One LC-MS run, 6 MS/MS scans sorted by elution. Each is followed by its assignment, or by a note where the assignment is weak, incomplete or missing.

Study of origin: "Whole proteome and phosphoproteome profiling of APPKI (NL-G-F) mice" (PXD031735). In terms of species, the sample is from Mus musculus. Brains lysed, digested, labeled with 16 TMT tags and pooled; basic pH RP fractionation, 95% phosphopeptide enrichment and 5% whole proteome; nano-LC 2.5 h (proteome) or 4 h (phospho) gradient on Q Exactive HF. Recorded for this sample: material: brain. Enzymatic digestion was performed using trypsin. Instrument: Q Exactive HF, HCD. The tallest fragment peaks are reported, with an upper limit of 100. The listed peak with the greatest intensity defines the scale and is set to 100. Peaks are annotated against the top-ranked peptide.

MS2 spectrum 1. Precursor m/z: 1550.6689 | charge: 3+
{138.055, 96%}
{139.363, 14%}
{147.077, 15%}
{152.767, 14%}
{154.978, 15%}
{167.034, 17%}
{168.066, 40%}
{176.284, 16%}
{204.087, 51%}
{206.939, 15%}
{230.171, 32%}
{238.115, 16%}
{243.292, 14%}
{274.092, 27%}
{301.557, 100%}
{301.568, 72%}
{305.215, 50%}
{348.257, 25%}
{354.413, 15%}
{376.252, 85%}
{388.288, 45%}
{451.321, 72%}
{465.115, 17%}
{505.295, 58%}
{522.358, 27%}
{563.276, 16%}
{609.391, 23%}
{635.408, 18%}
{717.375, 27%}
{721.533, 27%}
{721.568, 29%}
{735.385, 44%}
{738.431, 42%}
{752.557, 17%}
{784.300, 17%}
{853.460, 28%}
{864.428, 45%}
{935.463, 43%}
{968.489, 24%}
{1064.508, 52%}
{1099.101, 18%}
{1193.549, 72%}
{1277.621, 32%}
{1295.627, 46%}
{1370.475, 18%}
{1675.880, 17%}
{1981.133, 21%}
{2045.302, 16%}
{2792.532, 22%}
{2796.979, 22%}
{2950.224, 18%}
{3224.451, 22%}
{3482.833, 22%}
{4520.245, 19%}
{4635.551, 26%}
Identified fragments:
ion	m/z
y1	451.32
y2	522.36
y3	609.39
y4	738.43
y5	853.46
y6	968.49
y9	1295.63
b1	376.25
b2	505.30
b4	735.39
b5	864.43
b6	935.46
b7	1064.51
b8	1193.55
y9-H2O	1277.62
b4-H2O	717.38
a1	348.26
whole tag	305.22
First choice: [TMTpro]-AETEEAEEPEEDGEDNASGSAS[Phospho]K[TMTpro]HS[Phospho]PTEDDESAK[TMTpro] (25%); alternatively [TMTpro]-AETEEAEEPEEDGEDNAS[Phospho]GSASK[TMTpro]HS[Phospho]PTEDDESAK[TMTpro] (25%); alternatively [TMTpro]-AETEEAEEPEEDGEDNASGS[Phospho]ASK[TMTpro]HS[Phospho]PTEDDESAK[TMTpro] (25%)
Too few site-determining ions to place the modification firmly.

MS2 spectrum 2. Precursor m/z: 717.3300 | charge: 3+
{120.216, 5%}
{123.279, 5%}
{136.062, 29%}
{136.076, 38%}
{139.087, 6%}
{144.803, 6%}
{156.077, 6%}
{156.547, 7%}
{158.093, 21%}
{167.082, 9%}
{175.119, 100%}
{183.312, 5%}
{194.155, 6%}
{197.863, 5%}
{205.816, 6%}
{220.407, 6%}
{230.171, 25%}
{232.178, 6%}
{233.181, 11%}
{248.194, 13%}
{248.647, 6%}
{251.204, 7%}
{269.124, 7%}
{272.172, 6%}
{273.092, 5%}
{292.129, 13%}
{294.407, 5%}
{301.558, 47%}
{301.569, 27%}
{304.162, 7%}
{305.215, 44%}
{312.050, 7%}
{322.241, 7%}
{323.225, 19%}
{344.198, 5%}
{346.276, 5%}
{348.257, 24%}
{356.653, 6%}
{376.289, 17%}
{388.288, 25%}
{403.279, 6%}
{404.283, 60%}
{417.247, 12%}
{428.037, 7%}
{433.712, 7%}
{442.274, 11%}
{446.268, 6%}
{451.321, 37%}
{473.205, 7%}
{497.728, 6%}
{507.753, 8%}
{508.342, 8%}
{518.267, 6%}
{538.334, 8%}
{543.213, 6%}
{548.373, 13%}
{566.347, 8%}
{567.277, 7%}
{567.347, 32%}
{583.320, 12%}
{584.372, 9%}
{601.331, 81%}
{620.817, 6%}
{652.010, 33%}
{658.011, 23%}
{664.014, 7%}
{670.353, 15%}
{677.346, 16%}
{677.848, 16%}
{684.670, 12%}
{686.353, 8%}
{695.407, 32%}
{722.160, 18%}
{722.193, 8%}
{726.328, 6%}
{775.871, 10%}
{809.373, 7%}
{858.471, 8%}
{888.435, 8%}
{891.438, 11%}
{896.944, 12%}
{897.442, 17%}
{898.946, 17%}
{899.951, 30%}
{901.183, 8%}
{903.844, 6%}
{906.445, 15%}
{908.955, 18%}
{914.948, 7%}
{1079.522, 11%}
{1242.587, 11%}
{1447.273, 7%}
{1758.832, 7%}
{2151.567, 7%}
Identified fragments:
ion	m/z
y1	175.12
y2	304.16
y3	417.25
y5	601.33
b1	404.28
b2	567.35
b3	695.41
b4	858.47
y1-NH3	158.09
y5-H2O	583.32
y6-H3PO4	670.35
a1	376.29
parent-H3PO4+++	684.67
immonium Y	136.08
whole tag	305.22
First choice: [TMTpro]-VYQYS[Phospho]NSRS[Phospho]PSLER (50%); alternatively [TMTpro]-VYQYSNS[Phospho]RS[Phospho]PSLER (40%)
Too few site-determining ions to place the modification firmly.
Species: Mus musculus

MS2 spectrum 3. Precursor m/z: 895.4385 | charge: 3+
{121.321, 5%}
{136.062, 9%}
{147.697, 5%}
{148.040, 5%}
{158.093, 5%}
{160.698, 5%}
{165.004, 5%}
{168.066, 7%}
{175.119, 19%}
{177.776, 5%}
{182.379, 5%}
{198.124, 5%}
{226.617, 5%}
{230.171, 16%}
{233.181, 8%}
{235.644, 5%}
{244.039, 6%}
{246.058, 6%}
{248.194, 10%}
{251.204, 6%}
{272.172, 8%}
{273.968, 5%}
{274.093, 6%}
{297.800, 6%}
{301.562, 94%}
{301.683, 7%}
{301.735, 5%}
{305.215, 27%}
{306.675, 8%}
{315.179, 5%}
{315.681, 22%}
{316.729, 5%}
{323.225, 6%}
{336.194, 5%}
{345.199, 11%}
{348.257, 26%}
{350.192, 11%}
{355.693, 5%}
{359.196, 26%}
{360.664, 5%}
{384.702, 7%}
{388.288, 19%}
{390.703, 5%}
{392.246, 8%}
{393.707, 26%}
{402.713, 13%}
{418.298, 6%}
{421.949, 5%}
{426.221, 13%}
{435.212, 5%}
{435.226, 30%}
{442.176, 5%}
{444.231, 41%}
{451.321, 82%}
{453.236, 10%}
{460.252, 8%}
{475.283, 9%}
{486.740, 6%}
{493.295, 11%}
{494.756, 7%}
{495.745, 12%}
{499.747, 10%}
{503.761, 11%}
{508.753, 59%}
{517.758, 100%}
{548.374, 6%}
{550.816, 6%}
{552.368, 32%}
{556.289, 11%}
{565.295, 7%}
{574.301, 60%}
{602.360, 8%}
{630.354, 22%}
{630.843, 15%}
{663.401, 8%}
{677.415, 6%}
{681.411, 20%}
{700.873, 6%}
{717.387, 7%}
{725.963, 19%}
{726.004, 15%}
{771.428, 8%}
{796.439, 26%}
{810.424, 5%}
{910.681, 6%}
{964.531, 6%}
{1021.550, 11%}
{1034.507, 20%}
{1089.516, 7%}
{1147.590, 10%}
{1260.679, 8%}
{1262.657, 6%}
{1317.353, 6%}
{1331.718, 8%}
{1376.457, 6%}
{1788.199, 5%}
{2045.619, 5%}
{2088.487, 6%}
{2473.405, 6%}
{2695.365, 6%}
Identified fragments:
ion	m/z
y1	451.32
y2	552.37
y3	681.41
y4	796.44
b1	392.25
b2	493.30
b3	630.35
b3++	315.68
b4	717.39
b4++	359.20
b5++	402.71
b6++	453.24
b7	1034.51
b7++	517.76
b8	1147.59
b8++	574.30
b9	1260.68
b9++	630.84
b10	1331.72
y3-H2O	663.40
y6-H2O	964.53
y7-H2O	1021.55
b2-H2O	475.28
b3-H2O++	306.68
b4-H2O++	350.19
b5-H2O++	393.71
b6-H2O++	444.23
b7-H2O++	508.75
b8-H2O++	565.30
b11-H3PO4++	700.87
a3	602.36
whole tag	305.22
First choice: [TMTpro]-STHSSTELLAS[Phospho]M[Oxidation]GSVDETK[TMTpro] (55%); alternatively [TMTpro]-STHSSTELLASM[Oxidation]GS[Phospho]VDETK[TMTpro] (45%)
Too few site-determining ions to place the modification firmly.
Species: Mus musculus

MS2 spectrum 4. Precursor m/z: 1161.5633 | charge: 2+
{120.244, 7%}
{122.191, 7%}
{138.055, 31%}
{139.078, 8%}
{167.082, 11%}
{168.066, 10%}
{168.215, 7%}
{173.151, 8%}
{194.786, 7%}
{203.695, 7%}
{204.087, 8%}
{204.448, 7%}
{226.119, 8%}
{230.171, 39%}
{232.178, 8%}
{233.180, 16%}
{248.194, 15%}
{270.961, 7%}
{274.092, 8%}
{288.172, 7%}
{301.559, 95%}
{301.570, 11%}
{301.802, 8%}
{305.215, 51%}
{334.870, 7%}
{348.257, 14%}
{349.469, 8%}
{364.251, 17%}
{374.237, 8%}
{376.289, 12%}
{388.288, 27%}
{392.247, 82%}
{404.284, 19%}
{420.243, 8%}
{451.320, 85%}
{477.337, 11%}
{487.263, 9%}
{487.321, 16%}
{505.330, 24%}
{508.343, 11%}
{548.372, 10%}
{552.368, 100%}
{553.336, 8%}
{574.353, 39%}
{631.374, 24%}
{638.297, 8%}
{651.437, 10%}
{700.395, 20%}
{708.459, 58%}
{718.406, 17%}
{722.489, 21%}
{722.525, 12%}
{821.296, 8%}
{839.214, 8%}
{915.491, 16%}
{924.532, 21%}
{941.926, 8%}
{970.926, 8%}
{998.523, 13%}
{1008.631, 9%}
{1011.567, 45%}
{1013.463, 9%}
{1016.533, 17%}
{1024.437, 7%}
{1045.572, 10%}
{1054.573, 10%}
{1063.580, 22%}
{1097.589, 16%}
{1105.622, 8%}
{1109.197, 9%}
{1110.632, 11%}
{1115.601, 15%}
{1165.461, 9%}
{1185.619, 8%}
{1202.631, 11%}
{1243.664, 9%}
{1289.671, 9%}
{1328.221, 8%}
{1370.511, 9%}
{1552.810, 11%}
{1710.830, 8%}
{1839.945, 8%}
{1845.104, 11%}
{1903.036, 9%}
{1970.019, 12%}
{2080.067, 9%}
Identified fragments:
ion	m/z
y1	451.32
y2	552.37
y3	651.44
y4	708.46
y6	924.53
y7	1011.57
y8	1110.63
b1	392.25
b2	505.33
y13-H3PO4	1552.81
b2-H2O	487.32
b3-H3PO4	574.35
b4-H3PO4	631.37
b5-H3PO4	718.41
b7-H3PO4	1013.46
a1	364.25
a2	477.34
whole tag	305.22
First choice: [TMTpro]-SLS[Phospho]GST[Phospho]NTVSSEGVTK[TMTpro] (70%); alternatively [TMTpro]-SLS[Phospho]GSTNT[Phospho]VSSEGVTK[TMTpro] (20%); alternatively [TMTpro]-SLS[Phospho]GS[Phospho]TNTVSSEGVTK[TMTpro] (5%)
Too few site-determining ions to place the modification firmly.
Species: Mus musculus

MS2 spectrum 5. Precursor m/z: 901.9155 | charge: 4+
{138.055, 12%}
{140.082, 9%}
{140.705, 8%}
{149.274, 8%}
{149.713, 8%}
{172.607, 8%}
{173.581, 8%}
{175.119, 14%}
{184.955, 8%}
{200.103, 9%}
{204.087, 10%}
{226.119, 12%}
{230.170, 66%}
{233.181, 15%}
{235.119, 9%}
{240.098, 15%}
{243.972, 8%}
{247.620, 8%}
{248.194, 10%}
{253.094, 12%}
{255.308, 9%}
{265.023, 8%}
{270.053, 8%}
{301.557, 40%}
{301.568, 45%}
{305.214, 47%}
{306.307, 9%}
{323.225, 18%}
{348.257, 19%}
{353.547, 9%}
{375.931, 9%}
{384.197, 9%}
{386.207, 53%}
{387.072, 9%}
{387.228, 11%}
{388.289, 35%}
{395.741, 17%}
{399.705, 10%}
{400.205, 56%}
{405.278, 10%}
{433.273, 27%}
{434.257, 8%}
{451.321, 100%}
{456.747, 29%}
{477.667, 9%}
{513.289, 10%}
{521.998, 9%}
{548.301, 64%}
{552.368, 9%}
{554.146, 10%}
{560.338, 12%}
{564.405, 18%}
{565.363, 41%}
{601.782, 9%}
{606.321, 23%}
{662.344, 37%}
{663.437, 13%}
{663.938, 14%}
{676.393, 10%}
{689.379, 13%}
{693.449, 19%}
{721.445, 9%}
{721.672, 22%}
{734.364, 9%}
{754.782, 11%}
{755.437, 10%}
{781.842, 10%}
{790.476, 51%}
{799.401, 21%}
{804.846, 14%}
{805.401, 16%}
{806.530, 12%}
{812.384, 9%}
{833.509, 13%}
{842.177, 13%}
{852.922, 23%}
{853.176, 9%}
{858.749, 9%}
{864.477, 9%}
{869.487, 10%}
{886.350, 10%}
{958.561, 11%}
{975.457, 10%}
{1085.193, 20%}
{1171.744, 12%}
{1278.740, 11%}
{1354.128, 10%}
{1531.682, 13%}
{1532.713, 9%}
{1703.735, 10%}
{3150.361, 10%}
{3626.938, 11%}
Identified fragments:
ion	m/z
y1	451.32
y2	565.36
y4	790.48
y4++	395.74
y6	958.56
b4	662.34
b5	799.40
b5++	400.21
b6++	456.75
b7++	513.29
b9++	606.32
y3-NH3	676.39
y4-NH3++	387.23
whole tag	305.21
First choice: [TMTpro]-NGADHLLADAYS[Phospho]GHDGS[Phospho]PEM[Oxidation]QPAPQNK[TMTpro] (45%); alternatively [TMTpro]-NGADHLLADAY[Phospho]SGHDGS[Phospho]PEM[Oxidation]QPAPQNK[TMTpro] (35%); alternatively [TMTpro]-NGADHLLADAY[Phospho]S[Phospho]GHDGSPEM[Oxidation]QPAPQNK[TMTpro] (10%)
Too few site-determining ions to place the modification firmly.
Species: Mus musculus

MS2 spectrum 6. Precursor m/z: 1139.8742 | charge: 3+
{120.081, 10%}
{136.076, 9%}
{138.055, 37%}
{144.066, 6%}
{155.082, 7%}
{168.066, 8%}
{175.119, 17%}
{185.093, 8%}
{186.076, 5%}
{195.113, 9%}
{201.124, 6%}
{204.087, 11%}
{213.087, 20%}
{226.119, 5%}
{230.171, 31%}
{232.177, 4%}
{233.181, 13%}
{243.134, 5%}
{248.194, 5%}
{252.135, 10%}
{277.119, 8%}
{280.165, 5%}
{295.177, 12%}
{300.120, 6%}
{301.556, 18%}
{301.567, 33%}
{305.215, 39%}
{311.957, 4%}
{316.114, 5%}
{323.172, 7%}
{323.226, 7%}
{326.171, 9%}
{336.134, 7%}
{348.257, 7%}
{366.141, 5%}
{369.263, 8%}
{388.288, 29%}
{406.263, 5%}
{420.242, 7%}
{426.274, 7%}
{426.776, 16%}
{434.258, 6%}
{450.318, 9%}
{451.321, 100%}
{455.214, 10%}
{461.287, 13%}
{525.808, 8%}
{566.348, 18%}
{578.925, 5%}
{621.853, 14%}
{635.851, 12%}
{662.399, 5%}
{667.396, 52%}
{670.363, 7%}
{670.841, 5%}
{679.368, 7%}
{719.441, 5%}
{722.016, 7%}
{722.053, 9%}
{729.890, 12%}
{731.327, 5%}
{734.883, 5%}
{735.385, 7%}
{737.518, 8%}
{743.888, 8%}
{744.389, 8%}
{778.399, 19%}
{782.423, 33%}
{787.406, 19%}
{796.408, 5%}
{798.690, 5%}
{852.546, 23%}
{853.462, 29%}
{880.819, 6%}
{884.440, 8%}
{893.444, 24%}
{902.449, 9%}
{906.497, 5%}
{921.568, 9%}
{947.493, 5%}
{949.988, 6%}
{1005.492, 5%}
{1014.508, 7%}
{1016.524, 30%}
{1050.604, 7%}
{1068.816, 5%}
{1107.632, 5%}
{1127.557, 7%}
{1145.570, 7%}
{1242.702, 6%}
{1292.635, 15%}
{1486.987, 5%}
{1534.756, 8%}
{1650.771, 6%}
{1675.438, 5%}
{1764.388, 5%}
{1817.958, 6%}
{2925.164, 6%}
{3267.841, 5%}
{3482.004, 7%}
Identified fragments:
ion	m/z
y1	451.32
y2	566.35
y3	667.40
y4	782.42
y5	853.46
y6	1016.52
y7	1145.57
y8	1292.64
y10	1534.76
b1	737.52
b1++	369.26
b2	852.55
b2++	426.78
y7-H2O	1127.56
b3-H3PO4	921.57
b3-H3PO4++	461.29
b4-H3PO4	1050.60
b4-H3PO4++	525.81
b5-H3PO4	1107.63
b6-H3PO4++	635.85
b7-H3PO4++	679.37
b8-H3PO4++	743.89
b9-H3PO4++	787.41
b11-H3PO4++	893.44
b12-H3PO4++	949.99
b13-H3PO4++	1014.51
internal-SP	185.09
internal-PD	213.09
internal-LE	243.13
internal-EF	277.12
internal-SPD	300.12
internal-PDL	326.17
internal-PDLE	455.21
internal-PDLEFE	731.33
immonium F	120.08
immonium Y	136.08
whole tag	305.22
b8-H3PO4++ iso1	744.39
First choice: [TMTpro]-K[TMTpro]DS[Phospho]EGYSESPDLEFEYADTDK[TMTpro] (99%)
Mods: a TMTpro tag on the N-terminus, a TMTpro tag on K1, phosphorylation on S3 and a TMTpro tag on K21
Species: Mus musculus
Order not shown by the fragments: S3-D11, L12-E13